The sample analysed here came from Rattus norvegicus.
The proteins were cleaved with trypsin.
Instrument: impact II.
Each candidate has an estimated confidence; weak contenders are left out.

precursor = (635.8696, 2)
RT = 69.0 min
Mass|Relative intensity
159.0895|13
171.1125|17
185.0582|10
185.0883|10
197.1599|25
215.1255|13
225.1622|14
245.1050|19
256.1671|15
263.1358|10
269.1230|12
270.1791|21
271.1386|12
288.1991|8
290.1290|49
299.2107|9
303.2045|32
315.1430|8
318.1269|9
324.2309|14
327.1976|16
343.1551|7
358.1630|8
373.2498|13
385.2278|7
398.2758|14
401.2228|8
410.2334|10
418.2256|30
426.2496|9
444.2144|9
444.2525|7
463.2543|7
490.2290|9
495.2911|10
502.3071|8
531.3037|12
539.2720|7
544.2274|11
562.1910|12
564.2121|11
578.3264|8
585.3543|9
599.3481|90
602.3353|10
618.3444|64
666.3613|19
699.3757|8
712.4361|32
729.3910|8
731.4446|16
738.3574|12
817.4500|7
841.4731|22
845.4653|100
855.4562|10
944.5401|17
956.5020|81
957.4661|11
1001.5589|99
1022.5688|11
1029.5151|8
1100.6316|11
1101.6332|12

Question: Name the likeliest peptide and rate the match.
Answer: GLVGVNLSLDGVK (confidence 99%)

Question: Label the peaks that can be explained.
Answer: b2 171.11, VGV internal 256.17, b3 270.18, GVN internal 271.14, y3 303.20, b4 327.20, y4 418.23, y5 531.30, y6 618.34, y8 845.47, y9 944.54, y10 1001.56, y11 1100.63, y11 isotope 1101.63

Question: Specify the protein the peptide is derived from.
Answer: ATP-citrate synthase (Acly, P16638), residues 70 to 82.

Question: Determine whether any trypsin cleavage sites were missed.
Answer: Count: 0.